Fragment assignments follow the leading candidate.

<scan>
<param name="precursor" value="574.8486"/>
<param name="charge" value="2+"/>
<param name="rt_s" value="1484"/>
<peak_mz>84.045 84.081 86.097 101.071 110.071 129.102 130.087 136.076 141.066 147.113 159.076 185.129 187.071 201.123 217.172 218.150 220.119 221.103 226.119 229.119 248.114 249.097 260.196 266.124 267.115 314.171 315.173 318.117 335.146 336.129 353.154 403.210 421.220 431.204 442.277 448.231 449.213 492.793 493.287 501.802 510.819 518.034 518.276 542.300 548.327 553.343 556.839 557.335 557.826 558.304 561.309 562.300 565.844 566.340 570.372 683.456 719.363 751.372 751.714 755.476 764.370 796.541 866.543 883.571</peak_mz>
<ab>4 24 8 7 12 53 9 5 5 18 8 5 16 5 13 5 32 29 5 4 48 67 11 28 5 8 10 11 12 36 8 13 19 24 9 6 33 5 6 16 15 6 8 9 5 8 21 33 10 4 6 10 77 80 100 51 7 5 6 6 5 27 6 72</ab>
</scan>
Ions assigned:
ion	m/z
imm(Q-NH3)	84.045
imm(K-NH3)	84.081
imm(L/I)	86.097
a1+	101.071
imm(H)	110.071
y1-H2O+	129.102
y1-NH3+	130.087
y1+	147.113
int. SI	201.123
b2-H2O+	248.114
b2-NH3+	249.097
b2+	266.124
b3-H2O+	335.146
b3-NH3+	336.129
b3+	353.154
b4-H2O+	448.231
b4-NH3+	449.213
b9-H2O++	492.793
b9-NH3++	493.287
y9++	510.819
y5-NH3+	553.343
b5-H2O+	561.309
b5-NH3+	562.300
precursor-H2O++	565.844
precursor-NH3++	566.340
y5+	570.372
y6+	683.456
y7+	796.541
y8-NH3+	866.543
y8+	883.571
Best match: QHSILPARVK (99%)
Molecular formula: C51H89N17O13
Calculated mass: 1147.6826 Da
Share of listed intensity explained: 69%
Bond coverage: 6 of 9
Source protein: E3 ubiquitin-protein ligase MYCBP2 (Mycbp2, Q7TPH6)
Observed mass: 1147.683 Da
Order not fixed by the main ion series: P6-V9

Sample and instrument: The sample analysed here came from Mus musculus. Conditions of this sample: strain: NRAS-mutated mouse melanoma cells; material: cultured melanoma cells; medium: HAM F-12 with 10% fetal bovine serum; extract: anti-ARAF immunoprecipitation, on-bead tryptic digest. Cleavage enzyme: trypsin. For these measurements the instrument was Q Exactive HF-X and fragmentation was done by HCD.